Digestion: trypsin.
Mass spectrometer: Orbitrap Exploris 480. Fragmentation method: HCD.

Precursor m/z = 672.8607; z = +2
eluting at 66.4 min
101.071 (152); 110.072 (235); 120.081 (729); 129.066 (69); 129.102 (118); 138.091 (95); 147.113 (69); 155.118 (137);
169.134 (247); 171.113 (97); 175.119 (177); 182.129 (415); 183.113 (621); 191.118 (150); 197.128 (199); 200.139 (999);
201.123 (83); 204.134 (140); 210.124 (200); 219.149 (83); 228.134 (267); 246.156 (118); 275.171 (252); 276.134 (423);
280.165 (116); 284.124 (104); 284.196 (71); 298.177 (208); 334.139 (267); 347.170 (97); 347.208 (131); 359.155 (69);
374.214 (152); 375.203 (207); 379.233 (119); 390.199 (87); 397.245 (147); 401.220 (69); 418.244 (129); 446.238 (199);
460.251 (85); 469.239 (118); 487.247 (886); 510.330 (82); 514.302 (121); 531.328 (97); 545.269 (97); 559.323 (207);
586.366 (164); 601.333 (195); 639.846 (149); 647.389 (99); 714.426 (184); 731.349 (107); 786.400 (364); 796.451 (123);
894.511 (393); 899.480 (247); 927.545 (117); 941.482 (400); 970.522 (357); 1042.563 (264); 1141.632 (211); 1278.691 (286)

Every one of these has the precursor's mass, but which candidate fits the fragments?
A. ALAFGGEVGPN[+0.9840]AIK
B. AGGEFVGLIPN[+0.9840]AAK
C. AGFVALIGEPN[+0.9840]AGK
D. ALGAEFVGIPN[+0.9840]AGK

C = AGFVALIGEPN[+0.9840]AGK.

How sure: almost certain, 99%
Interpreted peaks: 101.071 is a2 | 120.081 is imm. F | 129.066 is b2 | 129.102 is y1-H2O | 147.113 is y1 | 204.134 is y2 | 275.171 is y3 | 276.134 is b3 | 284.124 is int GEP | 284.196 is int VAL | 347.208 is a4 | 375.203 is b4 | 390.199 is y4 | 418.244 is a5 | 446.238 is b5 | 487.247 is y5 | 531.328 is a6 | 559.323 is b6 | 786.400 is y8 | 899.480 is y9 | 970.522 is y10